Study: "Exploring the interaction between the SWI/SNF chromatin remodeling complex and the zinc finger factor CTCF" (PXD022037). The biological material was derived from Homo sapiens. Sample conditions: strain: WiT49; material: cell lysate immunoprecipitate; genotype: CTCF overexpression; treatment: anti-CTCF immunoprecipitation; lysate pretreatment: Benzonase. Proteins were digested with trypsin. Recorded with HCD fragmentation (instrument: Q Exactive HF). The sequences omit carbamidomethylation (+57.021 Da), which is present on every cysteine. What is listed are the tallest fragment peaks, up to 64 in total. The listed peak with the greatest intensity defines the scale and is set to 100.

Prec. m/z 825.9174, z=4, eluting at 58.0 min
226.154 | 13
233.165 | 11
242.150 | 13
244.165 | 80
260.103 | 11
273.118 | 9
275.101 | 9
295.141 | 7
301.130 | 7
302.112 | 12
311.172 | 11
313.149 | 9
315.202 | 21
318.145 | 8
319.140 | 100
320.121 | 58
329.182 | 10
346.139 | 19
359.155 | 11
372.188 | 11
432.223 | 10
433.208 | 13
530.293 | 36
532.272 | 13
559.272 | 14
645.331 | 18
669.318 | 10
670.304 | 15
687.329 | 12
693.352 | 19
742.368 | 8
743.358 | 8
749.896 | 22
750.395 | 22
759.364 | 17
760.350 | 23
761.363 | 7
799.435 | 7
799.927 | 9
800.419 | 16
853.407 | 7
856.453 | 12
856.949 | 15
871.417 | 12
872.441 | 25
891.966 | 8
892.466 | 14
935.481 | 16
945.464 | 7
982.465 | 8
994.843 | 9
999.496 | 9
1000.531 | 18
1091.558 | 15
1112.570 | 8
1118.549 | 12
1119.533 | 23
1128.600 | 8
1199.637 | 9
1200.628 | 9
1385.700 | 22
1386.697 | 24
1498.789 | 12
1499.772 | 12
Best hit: NGFIQSLKDDPSQSANVLGEAQKLNDSQAPK selected as M+1
Assignment confidence: very likely
Calculated monoisotopic mass: 3298.6430 Da
Explained intensity: 61%
Cleavages seen: 16 of 30
Observed mass: 3299.640 Da (M+1 peak)
Order not shown by the fragments: N1-F3, Q5-D10, P11-Q13, G19-E20, Q22-K23, N25-D26, S27-Q28, P30-K31
Interpreted peaks: y_2-H2O = 226.154, internal IQ = 242.150, y_2 = 244.165, internal SAN = 273.118, internal PSQ-H2O = 295.141, b_3-H2O = 301.130, b_3-NH3 = 302.112, internal IQS-H2O = 311.172, internal PSQ = 313.149, y_3 = 315.202, b_3 = 319.140, internal IQS = 329.182, internal KDD = 359.155, internal SANV = 372.188, b_4 = 432.223, y_5 = 530.293, y_13²⁺ = 693.352, y_14²⁺ = 749.896, y_14²⁺+i = 750.395, y_7 = 759.364, y_15²⁺ = 799.435, y_16²⁺ = 856.453, y_16²⁺+i = 856.949, y_8 = 872.441, y_17²⁺ = 891.966, y_17²⁺+i = 892.466, y_18²⁺ = 935.481, y_21²⁺ = 1091.558, b_10 = 1118.549, y_10 = 1128.600, y_11 = 1199.637, y_13 = 1385.700, y_13+i = 1386.697, y_14 = 1498.789